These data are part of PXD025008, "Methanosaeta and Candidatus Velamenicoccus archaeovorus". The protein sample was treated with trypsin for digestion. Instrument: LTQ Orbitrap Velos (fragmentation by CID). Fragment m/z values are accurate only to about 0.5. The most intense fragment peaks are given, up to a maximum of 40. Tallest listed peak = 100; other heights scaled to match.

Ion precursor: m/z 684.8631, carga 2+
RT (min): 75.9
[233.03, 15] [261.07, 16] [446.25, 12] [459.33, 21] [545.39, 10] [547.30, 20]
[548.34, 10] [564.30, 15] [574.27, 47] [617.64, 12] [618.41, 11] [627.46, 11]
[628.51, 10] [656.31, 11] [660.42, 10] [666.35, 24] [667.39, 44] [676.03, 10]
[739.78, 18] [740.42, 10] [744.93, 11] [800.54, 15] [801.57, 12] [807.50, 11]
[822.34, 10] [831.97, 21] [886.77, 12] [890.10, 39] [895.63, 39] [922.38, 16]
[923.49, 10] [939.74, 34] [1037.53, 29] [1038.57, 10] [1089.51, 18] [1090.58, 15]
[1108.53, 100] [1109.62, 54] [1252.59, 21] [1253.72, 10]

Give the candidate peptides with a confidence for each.
LFADDFLTWLK (99%)

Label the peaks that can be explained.
y(3): 446.25
y(4): 547.30
y(5): 660.42
y(6): 807.50
y(7): 922.38
y(8): 1037.53
y(9): 1108.53
b(2): 261.07
b(7): 822.34
a(2): 233.03
precursor-H2O++: 676.03
y(8) isotope: 1038.57
y(9) isotope: 1109.62